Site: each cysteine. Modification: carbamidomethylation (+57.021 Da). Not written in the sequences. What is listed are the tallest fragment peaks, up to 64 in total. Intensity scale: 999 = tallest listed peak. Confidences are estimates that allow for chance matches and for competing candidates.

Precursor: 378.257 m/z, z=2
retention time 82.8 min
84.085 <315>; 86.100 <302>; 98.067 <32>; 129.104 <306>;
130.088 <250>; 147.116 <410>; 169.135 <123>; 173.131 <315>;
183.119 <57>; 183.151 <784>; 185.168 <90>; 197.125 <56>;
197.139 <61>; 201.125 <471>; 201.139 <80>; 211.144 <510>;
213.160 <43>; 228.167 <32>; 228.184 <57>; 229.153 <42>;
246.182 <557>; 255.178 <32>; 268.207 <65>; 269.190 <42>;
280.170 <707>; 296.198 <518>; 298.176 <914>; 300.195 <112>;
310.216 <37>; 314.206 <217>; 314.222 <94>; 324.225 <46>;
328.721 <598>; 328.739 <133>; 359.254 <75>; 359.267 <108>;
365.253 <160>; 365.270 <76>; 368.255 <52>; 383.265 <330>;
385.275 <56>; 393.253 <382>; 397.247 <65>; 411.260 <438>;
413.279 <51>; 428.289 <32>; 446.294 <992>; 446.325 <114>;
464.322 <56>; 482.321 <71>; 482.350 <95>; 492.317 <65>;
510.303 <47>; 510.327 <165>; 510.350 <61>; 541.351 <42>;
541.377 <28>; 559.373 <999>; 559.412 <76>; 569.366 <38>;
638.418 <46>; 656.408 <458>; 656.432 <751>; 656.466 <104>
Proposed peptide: VPLSLVK
Conf.: 50%
Not ruled out: VPISLVK [50%]
Observed mass: 754.499 Da
Peak identities under the best match:
- y5, 559.37
- y4, 446.29
- int PLS, 298.18
- y6, 656.43
- y6^2, 328.72
- y2, 246.18
- int LSL-18, 296.20
- int PLSL, 411.26
- y1-17, 130.09
- int LSL, 314.21
- b5, 510.33
- a2, 169.14
- y3, 359.27
- b4, 397.25
- b5-18, 492.32
- b2, 197.13
- y6-18, 638.42
- y2-17, 229.15
- b3, 310.22
- y4-18, 428.29
- y5-18, 541.38

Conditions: The sample: organism: Helicobacter pylori. The enzyme used for digestion was trypsin.